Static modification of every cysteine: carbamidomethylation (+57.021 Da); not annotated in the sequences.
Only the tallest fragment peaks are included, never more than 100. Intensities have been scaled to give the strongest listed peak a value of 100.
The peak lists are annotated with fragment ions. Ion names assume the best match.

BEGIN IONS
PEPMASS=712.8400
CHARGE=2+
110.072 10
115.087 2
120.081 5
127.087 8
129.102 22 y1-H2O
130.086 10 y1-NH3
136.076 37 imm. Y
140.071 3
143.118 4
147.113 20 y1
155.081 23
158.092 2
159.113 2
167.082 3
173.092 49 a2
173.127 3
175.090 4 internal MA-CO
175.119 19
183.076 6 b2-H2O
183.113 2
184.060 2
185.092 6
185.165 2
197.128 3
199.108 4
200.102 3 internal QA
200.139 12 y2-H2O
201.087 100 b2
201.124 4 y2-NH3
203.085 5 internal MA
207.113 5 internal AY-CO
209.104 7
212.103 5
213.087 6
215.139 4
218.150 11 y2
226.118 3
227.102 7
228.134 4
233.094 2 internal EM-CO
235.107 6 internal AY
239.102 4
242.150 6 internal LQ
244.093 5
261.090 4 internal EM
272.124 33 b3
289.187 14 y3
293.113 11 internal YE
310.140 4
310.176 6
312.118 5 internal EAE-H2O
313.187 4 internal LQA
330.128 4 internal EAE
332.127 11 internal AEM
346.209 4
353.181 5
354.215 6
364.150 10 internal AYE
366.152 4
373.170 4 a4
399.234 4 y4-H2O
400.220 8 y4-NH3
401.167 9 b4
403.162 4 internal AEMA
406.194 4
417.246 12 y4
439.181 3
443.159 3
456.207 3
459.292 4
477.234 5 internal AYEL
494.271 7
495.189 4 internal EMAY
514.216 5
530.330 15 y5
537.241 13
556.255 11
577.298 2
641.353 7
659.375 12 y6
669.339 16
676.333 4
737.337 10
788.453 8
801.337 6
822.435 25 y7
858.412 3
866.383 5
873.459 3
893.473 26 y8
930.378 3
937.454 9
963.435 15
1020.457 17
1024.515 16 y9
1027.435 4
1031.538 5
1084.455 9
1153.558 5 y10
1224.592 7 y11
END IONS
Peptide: AEAEMAYELQAAK
Reliability: very strong, 99%
Alternatives: none found
Elemental formula: C61H97N15O22S
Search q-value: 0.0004
Precursor neutral mass: 1423.665 Da
Order not shown by the fragments: A1-E2

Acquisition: The study's record names Spodoptera frugiperda and Trichoplusia ni. Experimental condition: strain: Sf21; material: cells; extract: tryptic peptides, high pH reversed-phase prefractionated; method: MaxQuant Andromeda peak list, HCD FTMS. Protein digestion was performed with trypsin. Processing: isotope clusters collapsed and converted to charge 1; other peaks left as measured.